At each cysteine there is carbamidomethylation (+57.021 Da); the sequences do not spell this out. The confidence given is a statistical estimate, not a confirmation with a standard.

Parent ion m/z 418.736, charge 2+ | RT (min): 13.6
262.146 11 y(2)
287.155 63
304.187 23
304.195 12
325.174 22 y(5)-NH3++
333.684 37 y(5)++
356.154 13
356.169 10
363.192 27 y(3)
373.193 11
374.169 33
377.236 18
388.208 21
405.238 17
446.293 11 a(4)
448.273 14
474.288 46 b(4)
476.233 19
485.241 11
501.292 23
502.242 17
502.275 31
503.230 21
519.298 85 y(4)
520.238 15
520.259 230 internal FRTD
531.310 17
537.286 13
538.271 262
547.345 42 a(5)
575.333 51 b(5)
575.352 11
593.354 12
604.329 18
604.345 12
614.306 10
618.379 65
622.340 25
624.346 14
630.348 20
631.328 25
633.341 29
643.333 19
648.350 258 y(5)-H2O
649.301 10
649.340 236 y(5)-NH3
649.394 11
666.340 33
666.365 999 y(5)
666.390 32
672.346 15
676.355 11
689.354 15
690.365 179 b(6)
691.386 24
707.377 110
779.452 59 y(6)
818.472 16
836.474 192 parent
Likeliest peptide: GIFRTDK
How sure: secure, 99%
Other possibilities: n/a
Mods: none
Elemental formula: C37H61N11O11
Theoretical neutral mass: 835.4552 Da
Backbone bonds with an ion: 6 of 6
Measured neutral mass: 835.457 Da

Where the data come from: Origin (species): Arabidopsis thaliana. Conditions of this sample: material: seedlings; time: 10 days; extract: anti-GFP immunoprecipitation. The proteins had been digested by trypsin. MS instrument: timsTOF Pro | fragmentation: CID.